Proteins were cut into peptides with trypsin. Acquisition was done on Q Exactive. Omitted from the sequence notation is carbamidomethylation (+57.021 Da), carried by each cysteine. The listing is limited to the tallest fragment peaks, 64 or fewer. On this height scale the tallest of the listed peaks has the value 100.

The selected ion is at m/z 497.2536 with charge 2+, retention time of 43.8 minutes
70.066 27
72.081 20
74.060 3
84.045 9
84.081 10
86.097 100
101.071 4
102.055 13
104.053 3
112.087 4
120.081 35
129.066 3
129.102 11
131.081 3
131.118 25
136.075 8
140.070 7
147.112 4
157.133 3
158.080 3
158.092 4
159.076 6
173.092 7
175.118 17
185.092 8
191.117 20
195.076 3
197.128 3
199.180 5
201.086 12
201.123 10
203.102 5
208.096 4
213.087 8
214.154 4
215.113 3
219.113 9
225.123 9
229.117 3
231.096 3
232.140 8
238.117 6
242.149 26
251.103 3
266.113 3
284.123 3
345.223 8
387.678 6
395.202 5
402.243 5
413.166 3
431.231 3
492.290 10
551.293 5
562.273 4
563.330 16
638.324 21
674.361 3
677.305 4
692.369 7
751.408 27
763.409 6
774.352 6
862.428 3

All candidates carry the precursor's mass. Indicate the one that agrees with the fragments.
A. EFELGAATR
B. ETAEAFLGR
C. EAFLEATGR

Best fit: B
Matches among the b and y ions: 1 for A, 8 for B and 3 for C.

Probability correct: 99%
Fragment assignments: 175.118 is y1; 232.140 is y2; 345.223 is y3; 492.290 is y4; 563.330 is y5; 692.369 is y6; 763.409 is y7; 231.096 is b2; 158.092 is y1-NH3; 215.113 is y2-NH3; 674.361 is y6-H2O; 213.087 is b2-H2O; 284.123 is b3-H2O; 413.166 is b4-H2O; 102.055 is a1; 203.102 is a2; 173.092 is internal-TA; 191.117 is internal-AF-CO; 201.086 is internal-AE; 219.113 is internal-AF; 74.060 is imm T; 84.045 is imm E-H2O; 86.097 is imm L/I; 112.087 is imm R-NH3; 120.081 is imm F
Likely co-fragmented peptide: LQISGVGYR (2+, m/z 496.78): 242.149 is b2; 395.202 is y3; 551.293 is y5; 638.324 is y6; 751.408 is y7